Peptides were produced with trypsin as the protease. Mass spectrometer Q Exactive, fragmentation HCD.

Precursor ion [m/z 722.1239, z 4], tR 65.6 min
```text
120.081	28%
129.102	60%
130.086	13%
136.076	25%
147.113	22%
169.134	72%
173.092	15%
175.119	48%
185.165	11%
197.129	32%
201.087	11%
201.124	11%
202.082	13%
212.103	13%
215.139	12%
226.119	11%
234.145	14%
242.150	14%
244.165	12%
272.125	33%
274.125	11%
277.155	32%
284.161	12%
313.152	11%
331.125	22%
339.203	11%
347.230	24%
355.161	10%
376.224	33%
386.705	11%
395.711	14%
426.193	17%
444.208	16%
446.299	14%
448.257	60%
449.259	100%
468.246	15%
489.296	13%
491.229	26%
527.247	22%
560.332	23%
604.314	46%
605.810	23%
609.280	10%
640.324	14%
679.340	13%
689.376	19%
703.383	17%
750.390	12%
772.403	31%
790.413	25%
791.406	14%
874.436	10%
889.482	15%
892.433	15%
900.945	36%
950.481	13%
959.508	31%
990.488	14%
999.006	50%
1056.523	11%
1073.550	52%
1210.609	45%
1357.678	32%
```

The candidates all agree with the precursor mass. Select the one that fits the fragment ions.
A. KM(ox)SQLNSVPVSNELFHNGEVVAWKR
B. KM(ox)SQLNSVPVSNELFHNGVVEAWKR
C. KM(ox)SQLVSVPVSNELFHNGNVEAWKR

C

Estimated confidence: very high
Peak labels: 120.08 -> immonium F | 169.13 -> internal VP-CO | 173.09 -> internal EA-CO | 175.12 -> y1 | 197.13 -> internal VP | 201.09 -> internal EA | 202.08 -> internal SN | 242.15 -> internal QL | 284.16 -> internal SVP | 331.13 -> internal SNE | 386.71 -> b7-H2O++ | 395.71 -> b7++ | 444.21 -> internal SNEL | 489.30 -> y3 | 491.23 -> b4 | 527.25 -> internal PVSNE | 560.33 -> y4 | 604.31 -> b5 | 605.81 -> y10++ | 679.34 -> y11++ | 689.38 -> y5 | 703.38 -> b6 | 772.40 -> b7-H2O | 790.41 -> b7 | 791.41 -> y13-H2O++ | 889.48 -> b8 | 892.43 -> y15-NH3++ | 900.95 -> y15++ | 950.48 -> y16++ | 959.51 -> y8 | 990.49 -> y17-NH3++ | 999.01 -> y17++ | 1056.52 -> y9-NH3 | 1073.55 -> y9 | 1210.61 -> y10 | 1357.68 -> y11